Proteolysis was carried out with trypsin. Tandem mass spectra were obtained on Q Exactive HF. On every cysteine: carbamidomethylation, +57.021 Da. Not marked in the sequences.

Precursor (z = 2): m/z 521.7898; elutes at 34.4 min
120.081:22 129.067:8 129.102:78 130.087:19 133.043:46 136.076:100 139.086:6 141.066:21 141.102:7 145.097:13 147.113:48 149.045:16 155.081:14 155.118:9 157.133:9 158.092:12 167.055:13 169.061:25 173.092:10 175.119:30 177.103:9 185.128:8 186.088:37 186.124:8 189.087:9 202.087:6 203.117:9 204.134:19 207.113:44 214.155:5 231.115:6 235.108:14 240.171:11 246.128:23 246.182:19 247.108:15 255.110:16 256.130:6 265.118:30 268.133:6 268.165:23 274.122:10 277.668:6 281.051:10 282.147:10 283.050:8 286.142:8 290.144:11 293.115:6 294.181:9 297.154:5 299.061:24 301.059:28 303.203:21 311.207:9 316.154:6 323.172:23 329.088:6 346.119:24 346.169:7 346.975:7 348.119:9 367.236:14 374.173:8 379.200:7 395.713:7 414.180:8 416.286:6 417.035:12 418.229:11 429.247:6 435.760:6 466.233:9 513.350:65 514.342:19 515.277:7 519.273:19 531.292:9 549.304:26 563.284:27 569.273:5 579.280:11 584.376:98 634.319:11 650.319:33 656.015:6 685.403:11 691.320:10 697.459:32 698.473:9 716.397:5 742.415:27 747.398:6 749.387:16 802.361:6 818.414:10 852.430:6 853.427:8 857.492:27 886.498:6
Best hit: ANCIAPGIVK
P(correct): 99%
Modified residues: only the fixed ones
Formula: C45H79N13O13S
Theoretical neutral mass: 1041.5641 Da
Mass error: +0.9 ppm
Share of listed intensity explained: 31%
Precursor neutral mass: 1041.565 Da
What each peak is: 129.102: y1-H2O, 130.087: y1-NH3, 133.043: immonium C(cam), 147.113: y1, 158.092: a2, 169.061: b2-NH3, 186.088: b2, 246.182: y2, 268.165: int(PGI), 329.088: b3-NH3, 346.119: b3, 367.236: int(PGIV), 416.286: y4, 429.247: y8²⁺, 584.376: y6, 697.459: y7, 857.492: y8